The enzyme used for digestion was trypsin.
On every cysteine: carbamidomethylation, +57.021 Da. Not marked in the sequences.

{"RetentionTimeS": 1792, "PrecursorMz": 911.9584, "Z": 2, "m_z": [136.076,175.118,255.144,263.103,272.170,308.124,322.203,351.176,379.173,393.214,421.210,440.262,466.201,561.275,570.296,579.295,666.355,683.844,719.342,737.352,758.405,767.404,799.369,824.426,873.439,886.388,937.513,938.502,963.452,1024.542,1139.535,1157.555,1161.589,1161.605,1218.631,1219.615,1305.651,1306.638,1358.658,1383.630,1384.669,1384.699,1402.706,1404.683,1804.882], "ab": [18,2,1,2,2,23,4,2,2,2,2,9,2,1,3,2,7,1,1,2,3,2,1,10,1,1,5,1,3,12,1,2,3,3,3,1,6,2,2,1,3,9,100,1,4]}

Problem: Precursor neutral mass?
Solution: 1821.902 Da, from (m/z − 1.00728) × 2.

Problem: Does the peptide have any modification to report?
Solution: No, there is none to report.

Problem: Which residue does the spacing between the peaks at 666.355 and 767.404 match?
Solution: The gap equals 101.049 and corresponds to threonine (T), which has a residue mass of 101.048.

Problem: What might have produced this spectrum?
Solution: SGYIPSGHSLGTPEPAPR
Assignment confidence: near certain, 99%

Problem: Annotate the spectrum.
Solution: 136.076 = imm. Y, 175.118 = y(1), 255.144 = y(2)-NH3, 272.170 = y(2), 308.124 = b(3), 379.173 = int PSGH, 393.214 = a(4), 421.210 = b(4), 440.262 = y(4), 466.201 = int PSGHS, 666.355 = y(6), 758.405 = y(15)^2, 767.404 = y(7), 799.369 = b(8), 824.426 = y(8), 886.388 = b(9), 937.513 = y(9), 1024.542 = y(10), 1139.535 = b(12)-H2O, 1157.555 = b(12), 1161.605 = y(11), 1218.631 = y(12), 1305.651 = y(13), 1383.630 = b(14), 1384.699 = y(14)-H2O, 1402.706 = y(14)

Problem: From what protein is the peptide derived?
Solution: Tensin-1 (TNS1, Q9HBL0), residues 889 to 906.

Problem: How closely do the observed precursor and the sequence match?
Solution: Taking 911.9578 as the calculated m/z, the error equals +0.7 ppm.

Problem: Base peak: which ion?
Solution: m/z 1402.706 is assigned as y(14), that is, the last 14 residues (PSGHSLGTPEPAPR), charge 1+.

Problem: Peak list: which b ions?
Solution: b3, b4, b8, b9, b12 and b14.